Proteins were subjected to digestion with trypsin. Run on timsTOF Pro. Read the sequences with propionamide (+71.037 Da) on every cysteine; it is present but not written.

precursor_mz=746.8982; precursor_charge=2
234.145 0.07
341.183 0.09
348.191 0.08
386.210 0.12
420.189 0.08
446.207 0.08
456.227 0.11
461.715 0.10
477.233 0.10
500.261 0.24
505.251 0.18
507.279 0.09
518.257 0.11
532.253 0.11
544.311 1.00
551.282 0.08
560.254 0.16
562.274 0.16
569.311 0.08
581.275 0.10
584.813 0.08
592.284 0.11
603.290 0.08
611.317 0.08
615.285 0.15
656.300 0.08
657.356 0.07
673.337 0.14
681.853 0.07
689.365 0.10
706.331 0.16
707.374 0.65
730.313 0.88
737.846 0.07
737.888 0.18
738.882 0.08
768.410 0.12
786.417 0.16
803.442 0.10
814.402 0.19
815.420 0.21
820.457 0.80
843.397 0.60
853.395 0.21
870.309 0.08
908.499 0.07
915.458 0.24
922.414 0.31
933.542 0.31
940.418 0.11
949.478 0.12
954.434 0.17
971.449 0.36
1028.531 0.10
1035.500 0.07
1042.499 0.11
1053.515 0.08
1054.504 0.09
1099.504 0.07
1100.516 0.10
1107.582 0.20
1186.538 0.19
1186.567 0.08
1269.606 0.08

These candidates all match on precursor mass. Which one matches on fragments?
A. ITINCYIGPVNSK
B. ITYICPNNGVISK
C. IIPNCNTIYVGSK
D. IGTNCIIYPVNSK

The answer is D.

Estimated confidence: 99%
Ion assignments: 234.15: y2, 348.19: y3, 544.31: y5, 707.37: y6, 820.46: y7, 933.54: y8, 1107.58: y9, 611.32: y10++, 386.21: b4, 560.25: b5, 673.34: b6, 786.42: b7, 949.48: b8, 689.37: y6-H2O, 803.44: y7-NH3, 681.85: y12-NH3++, 656.30: b6-NH3, 768.41: b7-H2O, 1028.53: b9-H2O, 532.25: a5, 737.89: p-H2O++